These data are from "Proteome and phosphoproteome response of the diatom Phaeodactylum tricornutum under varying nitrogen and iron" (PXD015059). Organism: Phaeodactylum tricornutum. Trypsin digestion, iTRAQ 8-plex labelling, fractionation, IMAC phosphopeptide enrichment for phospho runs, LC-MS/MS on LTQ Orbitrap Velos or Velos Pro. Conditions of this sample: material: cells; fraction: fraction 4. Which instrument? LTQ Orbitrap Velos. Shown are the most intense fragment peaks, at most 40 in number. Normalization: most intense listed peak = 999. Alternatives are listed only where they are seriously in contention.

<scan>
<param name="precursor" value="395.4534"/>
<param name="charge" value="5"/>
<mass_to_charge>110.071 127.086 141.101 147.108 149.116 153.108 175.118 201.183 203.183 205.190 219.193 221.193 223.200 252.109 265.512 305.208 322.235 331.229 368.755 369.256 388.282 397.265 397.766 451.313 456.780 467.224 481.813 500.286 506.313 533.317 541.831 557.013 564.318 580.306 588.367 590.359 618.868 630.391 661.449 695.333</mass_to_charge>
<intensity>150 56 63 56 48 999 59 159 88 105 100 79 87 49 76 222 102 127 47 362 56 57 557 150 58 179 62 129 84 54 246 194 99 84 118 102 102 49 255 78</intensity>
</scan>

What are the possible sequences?
(itraq8)-K(itraq8)GPAVNHPIK(itraq8)
Confidence in the match: confident
Close rivals: n/a

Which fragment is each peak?
110.071 is imm(H); 252.109 is internal NH; 305.208 is intact tag; 331.229 is y3++; 369.256 is b1++; 397.766 is b2++; 451.313 is y1; 456.780 is y5++; 481.813 is b4++; 506.313 is y6++; 533.317 is y7-NH3++; 541.831 is y7++; 588.367 is b6++; 590.359 is y8++; 618.868 is y9++; 661.449 is y3

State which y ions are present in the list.
y1, y3, y5, y6, y7, y8 and y9.

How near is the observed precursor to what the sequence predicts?
The error is -2.2 ppm relative to the theoretical m/z of 395.4543.

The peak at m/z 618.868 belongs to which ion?
m/z 618.868 is labelled y9++, which refers to the last 9 residues (GPAVNHPIK), charge 2+.

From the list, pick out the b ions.
b1, b2, b4 and b6.